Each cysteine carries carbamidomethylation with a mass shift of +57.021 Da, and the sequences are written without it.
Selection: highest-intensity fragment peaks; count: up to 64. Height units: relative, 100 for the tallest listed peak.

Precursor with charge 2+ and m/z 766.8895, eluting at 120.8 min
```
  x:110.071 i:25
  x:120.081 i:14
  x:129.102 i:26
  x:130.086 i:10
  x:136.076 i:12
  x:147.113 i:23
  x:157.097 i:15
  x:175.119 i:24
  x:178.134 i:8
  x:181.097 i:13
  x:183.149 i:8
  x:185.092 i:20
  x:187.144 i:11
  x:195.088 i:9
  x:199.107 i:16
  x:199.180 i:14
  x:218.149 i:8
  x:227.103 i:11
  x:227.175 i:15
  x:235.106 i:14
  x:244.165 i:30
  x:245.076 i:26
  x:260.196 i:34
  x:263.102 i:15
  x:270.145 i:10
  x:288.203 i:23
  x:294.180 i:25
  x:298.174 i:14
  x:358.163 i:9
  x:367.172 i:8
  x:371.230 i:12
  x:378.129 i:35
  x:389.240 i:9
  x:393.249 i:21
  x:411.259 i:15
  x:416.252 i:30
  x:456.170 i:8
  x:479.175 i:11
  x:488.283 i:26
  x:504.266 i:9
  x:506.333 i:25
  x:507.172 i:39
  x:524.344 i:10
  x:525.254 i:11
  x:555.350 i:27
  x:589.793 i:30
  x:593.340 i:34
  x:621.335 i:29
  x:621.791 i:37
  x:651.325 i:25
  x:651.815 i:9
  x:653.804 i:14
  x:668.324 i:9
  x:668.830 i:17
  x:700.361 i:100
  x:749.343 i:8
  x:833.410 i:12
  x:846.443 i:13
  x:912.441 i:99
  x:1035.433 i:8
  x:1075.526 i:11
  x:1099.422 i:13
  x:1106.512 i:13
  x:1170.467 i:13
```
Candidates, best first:
1. LLAEGHPDPDAELR | 0.99
Formula: C66H105N19O23
Theoretical neutral mass: 1531.7631 Da
Share of listed intensity explained: 34%
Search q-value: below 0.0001
Source protein: RNA-binding motif protein 25b (rbm25b, A8DZA0)
Protein positions: 494-507
Fragment matches:
| m/z | ion |
|---|---|
| 110.071 | H immonium |
| 175.119 | y(1) |
| 199.180 | a(2) |
| 227.175 | b(2) |
| 288.203 | y(2) |
| 488.283 | y(4) |
| 525.254 | y(9)(2+) |
| 593.340 | a(6) |
| 621.335 | b(6) |
| 653.804 | y(12)(2+) |
| 700.361 | y(6) |
| 833.410 | b(8) |
| 912.441 | y(8) |
| 1106.512 | y(10) |

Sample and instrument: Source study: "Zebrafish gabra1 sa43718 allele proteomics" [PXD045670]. In terms of species, the sample is from Danio rerio. The sample: material: whole brain homogenate. The protease here was trypsin. Mass spectrometer: Q Exactive.